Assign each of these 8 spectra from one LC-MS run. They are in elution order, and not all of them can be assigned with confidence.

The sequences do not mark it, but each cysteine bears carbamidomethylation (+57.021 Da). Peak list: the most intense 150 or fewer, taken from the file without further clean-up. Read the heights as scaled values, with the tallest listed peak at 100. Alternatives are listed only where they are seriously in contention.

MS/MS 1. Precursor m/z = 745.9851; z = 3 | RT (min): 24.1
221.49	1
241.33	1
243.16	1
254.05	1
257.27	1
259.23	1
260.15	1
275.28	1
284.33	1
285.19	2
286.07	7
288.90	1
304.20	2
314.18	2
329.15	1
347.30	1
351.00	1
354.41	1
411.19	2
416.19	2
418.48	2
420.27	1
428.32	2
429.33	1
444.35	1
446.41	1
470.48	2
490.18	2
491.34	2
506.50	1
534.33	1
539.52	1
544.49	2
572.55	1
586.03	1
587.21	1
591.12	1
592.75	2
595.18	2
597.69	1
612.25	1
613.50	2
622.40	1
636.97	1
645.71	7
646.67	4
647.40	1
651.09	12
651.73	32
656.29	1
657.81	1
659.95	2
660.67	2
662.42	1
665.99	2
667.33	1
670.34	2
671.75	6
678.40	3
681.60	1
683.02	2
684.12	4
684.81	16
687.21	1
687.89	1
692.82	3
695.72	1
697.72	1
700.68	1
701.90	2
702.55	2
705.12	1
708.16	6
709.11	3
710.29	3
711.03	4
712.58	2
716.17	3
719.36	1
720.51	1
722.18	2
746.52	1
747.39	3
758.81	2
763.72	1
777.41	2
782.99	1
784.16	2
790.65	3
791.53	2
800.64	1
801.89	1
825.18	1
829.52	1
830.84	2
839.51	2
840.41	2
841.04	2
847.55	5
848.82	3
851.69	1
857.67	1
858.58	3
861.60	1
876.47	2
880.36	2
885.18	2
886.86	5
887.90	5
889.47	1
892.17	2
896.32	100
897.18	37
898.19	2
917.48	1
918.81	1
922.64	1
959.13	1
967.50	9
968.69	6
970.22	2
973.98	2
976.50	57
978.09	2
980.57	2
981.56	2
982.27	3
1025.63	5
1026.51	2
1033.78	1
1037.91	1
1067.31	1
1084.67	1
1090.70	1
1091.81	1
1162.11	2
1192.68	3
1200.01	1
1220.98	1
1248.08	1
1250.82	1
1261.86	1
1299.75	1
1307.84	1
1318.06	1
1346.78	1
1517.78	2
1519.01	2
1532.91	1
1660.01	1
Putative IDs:
1. DAVCPNLCTDDRDCPGDKK [95%]
Modified residues: only the fixed ones
Fragment matches: y15(2+) at 896.32 | y16(3+) at 651.09 | b3 at 286.07 | y17(2+) at 1025.63 | y14(2+) at 847.55 | y17(3+) at 684.12 | y13(2+) at 790.65 | y5 at 544.49 | b17(2+) at 981.56

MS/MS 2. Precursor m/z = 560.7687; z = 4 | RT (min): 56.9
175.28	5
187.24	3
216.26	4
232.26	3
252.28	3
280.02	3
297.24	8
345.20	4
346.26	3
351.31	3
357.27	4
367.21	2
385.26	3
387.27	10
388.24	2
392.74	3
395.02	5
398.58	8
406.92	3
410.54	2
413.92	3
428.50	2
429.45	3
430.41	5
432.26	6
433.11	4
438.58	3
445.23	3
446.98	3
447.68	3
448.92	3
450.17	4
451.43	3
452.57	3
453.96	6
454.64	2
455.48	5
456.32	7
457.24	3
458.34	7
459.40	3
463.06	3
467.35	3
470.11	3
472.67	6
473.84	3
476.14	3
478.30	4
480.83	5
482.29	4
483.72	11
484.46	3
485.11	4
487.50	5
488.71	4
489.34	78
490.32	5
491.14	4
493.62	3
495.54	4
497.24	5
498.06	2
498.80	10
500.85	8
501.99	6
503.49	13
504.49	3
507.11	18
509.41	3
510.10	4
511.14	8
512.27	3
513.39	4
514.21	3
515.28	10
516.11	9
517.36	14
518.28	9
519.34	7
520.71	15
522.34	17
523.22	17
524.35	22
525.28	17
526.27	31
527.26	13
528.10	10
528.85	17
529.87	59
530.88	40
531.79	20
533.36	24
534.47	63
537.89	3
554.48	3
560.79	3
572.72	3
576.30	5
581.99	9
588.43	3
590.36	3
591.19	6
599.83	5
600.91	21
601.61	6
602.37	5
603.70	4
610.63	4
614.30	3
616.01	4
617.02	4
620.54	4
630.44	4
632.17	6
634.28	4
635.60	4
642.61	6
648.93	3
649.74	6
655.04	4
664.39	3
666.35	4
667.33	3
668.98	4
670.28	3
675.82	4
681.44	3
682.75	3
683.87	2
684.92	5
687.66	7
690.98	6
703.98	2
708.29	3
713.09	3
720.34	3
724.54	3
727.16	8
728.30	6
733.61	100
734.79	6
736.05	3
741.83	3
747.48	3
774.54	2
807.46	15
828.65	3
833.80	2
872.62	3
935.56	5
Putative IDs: unidentified

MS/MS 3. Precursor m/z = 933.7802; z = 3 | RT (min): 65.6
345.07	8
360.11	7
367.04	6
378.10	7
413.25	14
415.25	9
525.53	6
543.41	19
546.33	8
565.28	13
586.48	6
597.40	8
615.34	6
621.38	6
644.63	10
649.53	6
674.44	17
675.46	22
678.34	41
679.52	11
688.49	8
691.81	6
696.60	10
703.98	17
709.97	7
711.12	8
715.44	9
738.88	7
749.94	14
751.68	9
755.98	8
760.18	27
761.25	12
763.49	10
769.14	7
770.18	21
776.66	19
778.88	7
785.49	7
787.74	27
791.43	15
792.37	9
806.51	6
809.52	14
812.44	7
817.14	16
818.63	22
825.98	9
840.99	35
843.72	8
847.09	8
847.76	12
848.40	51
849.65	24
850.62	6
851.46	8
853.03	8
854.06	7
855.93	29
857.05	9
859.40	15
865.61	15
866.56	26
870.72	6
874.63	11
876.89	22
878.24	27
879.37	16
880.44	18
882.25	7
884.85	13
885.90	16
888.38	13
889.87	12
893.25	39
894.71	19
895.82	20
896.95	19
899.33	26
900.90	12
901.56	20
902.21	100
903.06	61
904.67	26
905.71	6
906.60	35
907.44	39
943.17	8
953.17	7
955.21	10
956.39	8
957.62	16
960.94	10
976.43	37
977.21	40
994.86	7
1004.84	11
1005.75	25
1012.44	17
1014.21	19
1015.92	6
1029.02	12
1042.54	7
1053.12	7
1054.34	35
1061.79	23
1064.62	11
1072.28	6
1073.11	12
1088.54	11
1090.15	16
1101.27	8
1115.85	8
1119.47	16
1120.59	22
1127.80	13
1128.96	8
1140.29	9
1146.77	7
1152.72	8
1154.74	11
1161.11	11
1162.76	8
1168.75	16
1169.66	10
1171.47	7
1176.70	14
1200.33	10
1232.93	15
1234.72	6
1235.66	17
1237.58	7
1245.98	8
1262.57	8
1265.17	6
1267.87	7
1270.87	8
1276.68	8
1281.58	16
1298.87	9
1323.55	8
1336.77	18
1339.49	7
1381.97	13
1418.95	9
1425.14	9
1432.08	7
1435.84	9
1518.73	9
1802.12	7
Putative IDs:
1. GNTEYQM(ox)EKALHFDSIAGLGGSTQTK [90%]
Modified residues: oxidation on M7
Fragment matches: y9 at 848.40 | y7 at 678.34 | b17(2+) at 976.43 | b14(2+) at 840.99 | y20(2+) at 1054.34 | y15(2+) at 760.18 | b19(2+) at 1061.79 | y10-H2O at 901.56 | y12 at 1119.47 | b11 at 1281.58 | b20(2+) at 1090.15 | y8 at 791.43 | b5 at 565.28 | b18(2+) at 1004.84 | y7 iso1 at 679.52 | y8 iso1 at 792.37 | y15 at 1518.73 | b24(2+) at 1276.68 | y5-H2O at 546.33 | b12(2+) at 709.97 | y6 at 621.38 | y13 at 1234.72

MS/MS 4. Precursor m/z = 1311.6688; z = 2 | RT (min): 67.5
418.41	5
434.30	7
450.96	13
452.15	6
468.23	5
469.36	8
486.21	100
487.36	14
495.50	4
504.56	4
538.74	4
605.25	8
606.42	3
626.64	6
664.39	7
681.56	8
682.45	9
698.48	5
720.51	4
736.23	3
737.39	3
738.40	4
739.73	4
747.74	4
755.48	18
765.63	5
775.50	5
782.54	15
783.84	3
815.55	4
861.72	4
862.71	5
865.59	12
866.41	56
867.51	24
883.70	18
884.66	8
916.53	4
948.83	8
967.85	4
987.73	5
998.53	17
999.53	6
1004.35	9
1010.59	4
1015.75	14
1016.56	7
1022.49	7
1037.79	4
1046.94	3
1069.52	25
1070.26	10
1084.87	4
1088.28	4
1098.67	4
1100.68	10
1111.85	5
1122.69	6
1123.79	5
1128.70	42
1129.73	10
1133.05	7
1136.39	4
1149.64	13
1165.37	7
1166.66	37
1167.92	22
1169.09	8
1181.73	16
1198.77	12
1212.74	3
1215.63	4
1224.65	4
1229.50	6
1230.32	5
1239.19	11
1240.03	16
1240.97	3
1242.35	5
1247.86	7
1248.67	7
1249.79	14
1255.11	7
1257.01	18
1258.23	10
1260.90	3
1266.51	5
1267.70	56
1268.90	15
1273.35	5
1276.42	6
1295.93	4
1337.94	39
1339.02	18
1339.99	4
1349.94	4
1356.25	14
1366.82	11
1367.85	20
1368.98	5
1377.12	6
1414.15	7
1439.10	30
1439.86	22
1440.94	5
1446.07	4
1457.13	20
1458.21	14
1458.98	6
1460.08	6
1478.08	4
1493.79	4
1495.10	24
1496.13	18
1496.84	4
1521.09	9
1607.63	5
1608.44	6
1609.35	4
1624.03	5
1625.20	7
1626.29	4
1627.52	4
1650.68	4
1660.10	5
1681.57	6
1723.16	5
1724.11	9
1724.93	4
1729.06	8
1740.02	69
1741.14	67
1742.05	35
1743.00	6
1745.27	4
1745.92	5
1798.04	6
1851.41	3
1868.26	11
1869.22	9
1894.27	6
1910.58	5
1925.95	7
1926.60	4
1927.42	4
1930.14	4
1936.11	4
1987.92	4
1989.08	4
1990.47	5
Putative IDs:
1. NLIYITCHLKVTPADQGPDPQNK [99%]
Modified residues: only the fixed ones
Fragment matches: y4 at 486.21 | b15 at 1740.02 | b15 iso1 at 1741.14 | y12 at 1267.70 | b9 at 1128.70 | b11-H2O at 1337.94 | y11 at 1166.66 | y10 at 1069.52 | y14 at 1495.10 | b12 at 1457.13 | y14 iso1 at 1496.13 | y8 at 883.70 | b10 at 1257.01 | y7 at 755.48 | b11-H2O iso1 at 1339.02 | y9 or b8-NH3 at 998.53 | b21(2+) at 1181.73 | y12 iso1 at 1268.90 | b12 iso1 at 1458.21 | b8 at 1015.75 | y11-NH3 at 1149.64 | y8-H2O at 865.59 | b16 at 1868.26 | y13 at 1366.82 | a9 at 1100.68 | b9 iso1 at 1129.73 | b16 iso1 at 1869.22 | y8 iso1 at 884.66 | y6-NH3 at 681.56 | y4-NH3 at 469.36 | b8 iso1 at 1016.56 | y6 at 698.48 | a8 at 987.73 | b4 at 504.56

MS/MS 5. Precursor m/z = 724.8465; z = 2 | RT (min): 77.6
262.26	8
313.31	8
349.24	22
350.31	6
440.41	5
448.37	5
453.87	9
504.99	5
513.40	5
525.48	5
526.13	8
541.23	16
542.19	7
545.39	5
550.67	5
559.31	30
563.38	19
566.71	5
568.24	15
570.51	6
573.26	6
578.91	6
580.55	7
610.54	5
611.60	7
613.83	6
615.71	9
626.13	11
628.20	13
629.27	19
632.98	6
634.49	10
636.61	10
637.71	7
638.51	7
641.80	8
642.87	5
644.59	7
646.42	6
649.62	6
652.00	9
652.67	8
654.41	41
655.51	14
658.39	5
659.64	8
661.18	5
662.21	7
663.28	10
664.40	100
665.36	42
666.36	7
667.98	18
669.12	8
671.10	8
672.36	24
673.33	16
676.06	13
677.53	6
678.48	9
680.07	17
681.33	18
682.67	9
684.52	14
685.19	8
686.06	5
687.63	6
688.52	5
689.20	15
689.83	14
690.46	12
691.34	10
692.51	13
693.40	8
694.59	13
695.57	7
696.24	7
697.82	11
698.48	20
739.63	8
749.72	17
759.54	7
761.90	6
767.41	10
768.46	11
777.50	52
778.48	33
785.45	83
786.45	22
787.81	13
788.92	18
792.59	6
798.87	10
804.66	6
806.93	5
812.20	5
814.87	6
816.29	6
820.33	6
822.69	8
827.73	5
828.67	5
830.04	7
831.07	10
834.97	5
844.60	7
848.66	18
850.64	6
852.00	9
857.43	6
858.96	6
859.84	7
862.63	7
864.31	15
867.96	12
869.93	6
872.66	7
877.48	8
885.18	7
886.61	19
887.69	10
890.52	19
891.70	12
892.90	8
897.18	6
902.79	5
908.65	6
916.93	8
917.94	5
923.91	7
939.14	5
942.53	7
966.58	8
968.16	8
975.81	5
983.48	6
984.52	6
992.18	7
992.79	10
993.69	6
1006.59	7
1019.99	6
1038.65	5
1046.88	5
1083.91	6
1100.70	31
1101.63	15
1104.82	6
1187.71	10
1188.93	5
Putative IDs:
1. (pyro)-QSDSGTLITDVSSR [99%]
Modified residues: cyclisation to pyroglutamate on the N-terminus
Fragment matches: y6 at 664.40 | b8 at 785.45 | y7 at 777.50 | y6 iso1 at 665.36 | b7-H2O at 654.41 | y7 iso1 at 778.48 | b11 at 1100.70 | b6 at 559.31 | b7 at 672.36 | b8 iso1 at 786.45 | y3 at 349.24 | b9 at 886.61 | y8 at 890.52 | y5 at 563.38 | b6-H2O at 541.23 | b11 iso1 at 1101.63 | b7-H2O iso1 at 655.51 | y8 iso1 at 891.70 | b8-NH3 at 768.46 | y12(2+) at 626.13 | b8-H2O at 767.41 | b9 iso1 at 887.69 | b12 at 1187.71 | y2 at 262.26 | y7-H2O at 759.54 | y3 iso1 at 350.31 | b10-NH3 at 984.52 | b10-H2O at 983.48 | y6-H2O at 646.42 | y5-H2O at 545.39 | y4 at 448.37

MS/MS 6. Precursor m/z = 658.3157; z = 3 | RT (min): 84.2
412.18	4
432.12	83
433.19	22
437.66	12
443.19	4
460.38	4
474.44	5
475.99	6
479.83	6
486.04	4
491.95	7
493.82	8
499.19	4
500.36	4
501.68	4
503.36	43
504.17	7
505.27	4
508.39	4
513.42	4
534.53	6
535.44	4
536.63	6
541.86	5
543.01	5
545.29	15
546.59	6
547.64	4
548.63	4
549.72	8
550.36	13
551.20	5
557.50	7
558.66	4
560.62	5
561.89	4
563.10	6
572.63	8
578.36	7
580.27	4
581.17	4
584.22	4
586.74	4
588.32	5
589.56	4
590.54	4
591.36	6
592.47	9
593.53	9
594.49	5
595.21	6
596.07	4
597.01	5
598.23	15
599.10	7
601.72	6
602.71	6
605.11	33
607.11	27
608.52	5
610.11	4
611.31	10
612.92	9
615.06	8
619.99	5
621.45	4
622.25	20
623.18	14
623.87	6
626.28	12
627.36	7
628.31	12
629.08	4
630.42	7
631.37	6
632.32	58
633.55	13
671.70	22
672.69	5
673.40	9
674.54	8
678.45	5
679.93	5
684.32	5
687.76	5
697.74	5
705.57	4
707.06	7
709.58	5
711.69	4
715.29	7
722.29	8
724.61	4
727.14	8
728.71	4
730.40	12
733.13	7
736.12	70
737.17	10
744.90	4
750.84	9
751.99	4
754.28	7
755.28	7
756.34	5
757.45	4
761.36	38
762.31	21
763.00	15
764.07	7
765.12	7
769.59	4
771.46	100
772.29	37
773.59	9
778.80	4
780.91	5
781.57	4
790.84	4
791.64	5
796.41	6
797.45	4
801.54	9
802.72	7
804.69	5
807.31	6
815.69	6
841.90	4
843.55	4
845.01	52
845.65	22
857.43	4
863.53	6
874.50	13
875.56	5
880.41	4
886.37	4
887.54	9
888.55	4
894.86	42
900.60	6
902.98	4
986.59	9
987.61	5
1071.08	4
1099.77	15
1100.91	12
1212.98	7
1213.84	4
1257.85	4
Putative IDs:
1. NAVSFGHSWILEEAPCR [99%]
Modified residues: only the fixed ones
Fragment matches: b14(2+) at 771.46 | y3 at 432.12 | b13(2+) at 736.12 | y5 at 632.32 | y14(2+) at 845.01 | y4 at 503.36 | y15(2+) at 894.86 | y6 at 761.36 | b11(2+) at 607.11 | b12(2+) at 671.70 | y3 iso1 at 433.19 | y6 iso1 at 762.31 | b10 at 1099.77 | b10(2+) at 550.36 | y7 at 874.50 | b10 iso1 at 1100.91 | y13(2+) at 801.54 | b9 at 986.59 | y4 iso1 at 504.17 | y7 iso1 at 875.56

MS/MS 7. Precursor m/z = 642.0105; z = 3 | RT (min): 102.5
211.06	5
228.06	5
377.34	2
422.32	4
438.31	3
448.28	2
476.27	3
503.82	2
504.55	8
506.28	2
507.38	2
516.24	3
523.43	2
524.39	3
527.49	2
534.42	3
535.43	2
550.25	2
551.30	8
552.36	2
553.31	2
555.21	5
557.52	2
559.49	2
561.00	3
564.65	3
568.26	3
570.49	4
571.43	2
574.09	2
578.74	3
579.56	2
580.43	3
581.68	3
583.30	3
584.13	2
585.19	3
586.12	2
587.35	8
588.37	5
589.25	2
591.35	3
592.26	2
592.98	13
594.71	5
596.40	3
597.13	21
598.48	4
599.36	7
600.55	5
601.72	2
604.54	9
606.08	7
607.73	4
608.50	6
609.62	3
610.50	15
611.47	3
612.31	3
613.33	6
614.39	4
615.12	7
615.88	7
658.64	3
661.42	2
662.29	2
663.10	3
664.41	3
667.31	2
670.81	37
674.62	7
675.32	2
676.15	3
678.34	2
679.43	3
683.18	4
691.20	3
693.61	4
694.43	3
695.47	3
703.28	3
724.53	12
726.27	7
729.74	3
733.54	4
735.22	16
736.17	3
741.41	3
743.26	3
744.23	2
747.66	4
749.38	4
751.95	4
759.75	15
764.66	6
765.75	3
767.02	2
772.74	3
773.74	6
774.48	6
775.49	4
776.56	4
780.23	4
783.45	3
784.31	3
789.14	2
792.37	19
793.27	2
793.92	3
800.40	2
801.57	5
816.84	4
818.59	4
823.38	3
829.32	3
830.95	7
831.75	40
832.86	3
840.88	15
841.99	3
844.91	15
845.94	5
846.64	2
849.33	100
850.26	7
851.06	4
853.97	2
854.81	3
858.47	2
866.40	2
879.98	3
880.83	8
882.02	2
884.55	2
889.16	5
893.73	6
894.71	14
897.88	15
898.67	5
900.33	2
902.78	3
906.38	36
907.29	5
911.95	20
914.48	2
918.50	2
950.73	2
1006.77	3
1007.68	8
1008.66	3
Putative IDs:
1. LNNNEFSVLEATGIFKK [99%]
Modified residues: none
Fragment matches: y15(2+) at 849.33 | y12(2+) at 670.81 | y16(2+) at 906.38 | y11(2+) at 597.13 | y14(2+) at 792.37 | y13(2+) at 735.22 | y16(3+) at 604.54 | b16-H2O(2+) or b16-NH3(2+) at 880.83 | y3 at 422.32 | b8 at 918.50

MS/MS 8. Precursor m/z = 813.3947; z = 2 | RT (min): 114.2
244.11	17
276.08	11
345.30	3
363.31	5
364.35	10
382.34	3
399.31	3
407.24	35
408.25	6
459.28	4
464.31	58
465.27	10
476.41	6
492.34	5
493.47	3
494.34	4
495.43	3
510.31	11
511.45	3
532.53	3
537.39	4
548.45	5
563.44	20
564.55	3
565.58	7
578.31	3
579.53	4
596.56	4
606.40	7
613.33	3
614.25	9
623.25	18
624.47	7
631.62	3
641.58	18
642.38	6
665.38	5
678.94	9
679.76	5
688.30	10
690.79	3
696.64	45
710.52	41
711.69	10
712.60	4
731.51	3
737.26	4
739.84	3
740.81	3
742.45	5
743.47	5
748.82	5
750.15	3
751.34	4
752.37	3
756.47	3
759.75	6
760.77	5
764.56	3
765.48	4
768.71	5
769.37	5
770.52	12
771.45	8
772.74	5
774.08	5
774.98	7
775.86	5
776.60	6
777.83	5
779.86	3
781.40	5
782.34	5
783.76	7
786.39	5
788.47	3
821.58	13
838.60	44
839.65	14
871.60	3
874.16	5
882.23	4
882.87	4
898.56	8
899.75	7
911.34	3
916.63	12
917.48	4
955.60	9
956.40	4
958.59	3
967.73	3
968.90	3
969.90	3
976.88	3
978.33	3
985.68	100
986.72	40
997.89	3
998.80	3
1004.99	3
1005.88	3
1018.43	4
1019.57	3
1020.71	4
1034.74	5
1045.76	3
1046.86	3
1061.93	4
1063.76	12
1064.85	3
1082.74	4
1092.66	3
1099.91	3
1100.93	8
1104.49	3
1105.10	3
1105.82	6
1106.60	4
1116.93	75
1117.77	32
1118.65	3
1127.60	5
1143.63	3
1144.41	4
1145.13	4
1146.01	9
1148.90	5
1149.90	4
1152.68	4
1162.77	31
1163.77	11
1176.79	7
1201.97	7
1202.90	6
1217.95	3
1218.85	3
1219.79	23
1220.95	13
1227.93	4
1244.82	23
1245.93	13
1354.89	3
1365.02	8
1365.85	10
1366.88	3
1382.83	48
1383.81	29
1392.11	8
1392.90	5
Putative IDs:
1. FSFQMFQFVGYPK [99%]
Modified residues: none
Fragment matches: y8 at 985.68 | y9 at 1116.93 | y4 at 464.31 | b11 at 1382.83 | y11(2+) at 696.64 | y7 at 838.60 | y6 at 710.52 | y8 iso1 at 986.72 | y3 at 407.24 | y9 iso1 at 1117.77 | b9 at 1162.77 | b11 iso1 at 1383.81 | b10 at 1219.79 | y10 at 1244.82 | y5 at 563.44 | y10(2+) or b5-H2O at 623.25 | b5 at 641.58 | y2 at 244.11 | y7 iso1 at 839.65 | y10 iso1 at 1245.93 | b10 iso1 at 1220.95 | y7-NH3 at 821.58 | b8 at 1063.76 | b6-H2O at 770.52 | b7 at 916.63 | b9 iso1 at 1163.77 | b4 at 510.31 | y4 iso1 at 465.27 | b3-H2O at 364.35 | b11-NH3 at 1365.85 | y6 iso1 at 711.69 | b7-H2O at 898.56 | b5 iso1 at 642.38 | y3 iso1 at 408.25 | b4-H2O at 492.34 | b7 iso1 at 917.48 | b8 iso1 at 1064.85 | b4 iso1 at 511.45 | b3 at 382.34 | y5 iso1 at 564.55 | b6 at 788.47 | b11-NH3 iso1 at 1366.88

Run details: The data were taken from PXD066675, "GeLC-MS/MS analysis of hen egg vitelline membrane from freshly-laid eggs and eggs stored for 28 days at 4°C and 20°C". The sample material stems from Gallus gallus. The study asks how the proteome of the hen egg vitelline membrane changes during 28 days of egg storage at 4 °C and at 20 °C. Membranes from freshly laid eggs and from stored eggs were pooled (six pools of four eggs per condition) and analysed by label-free GeLC-MS/MS in technical triplicate. Sample details: strain: Lohmann Tradition laying hens; material: egg vitelline membrane; time: 28 days storage; treatment: storage at 20 °C. The proteins had been digested by trypsin. Mass spectrometer: LTQ Orbitrap Velos. The fragment scans are low resolution (about ±0.5 m/z).